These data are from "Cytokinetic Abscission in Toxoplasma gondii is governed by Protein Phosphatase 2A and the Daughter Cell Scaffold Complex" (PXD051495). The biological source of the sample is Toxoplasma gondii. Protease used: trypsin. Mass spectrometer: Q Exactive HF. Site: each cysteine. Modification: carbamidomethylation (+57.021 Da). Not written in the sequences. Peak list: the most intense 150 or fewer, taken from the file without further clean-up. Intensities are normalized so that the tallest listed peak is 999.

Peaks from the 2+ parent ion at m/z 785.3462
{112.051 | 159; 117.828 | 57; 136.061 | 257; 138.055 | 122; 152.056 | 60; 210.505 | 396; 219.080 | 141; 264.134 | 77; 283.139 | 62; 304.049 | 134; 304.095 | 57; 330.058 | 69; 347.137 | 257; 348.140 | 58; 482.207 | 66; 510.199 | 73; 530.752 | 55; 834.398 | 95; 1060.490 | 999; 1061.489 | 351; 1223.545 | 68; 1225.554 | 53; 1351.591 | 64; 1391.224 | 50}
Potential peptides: {"AM[+15.9949]QYPEAEETQTR": "90%"}
Formula: C64H100N18O26S; Monoisotopic mass: 1568.6777 Da; Error: +0.1 ppm; Protein: PCI domain-containing protein (TGME49_292220, S8G8Q2); Protein's organism: Toxoplasma gondii; Neutral mass: 1568.678 Da; Stretches of unproven order: A1-M2, P5-E6, A7-R13
Peak annotations: b2 = 219.08, b3-CH4SO = 283.14, b3 = 347.14, b3 13C = 348.14, a4 = 482.21, b4 = 510.20, y9²⁺ = 530.75, y7 = 834.40, y9 = 1060.49, y9 13C = 1061.49, y10 = 1223.55, y11 = 1351.59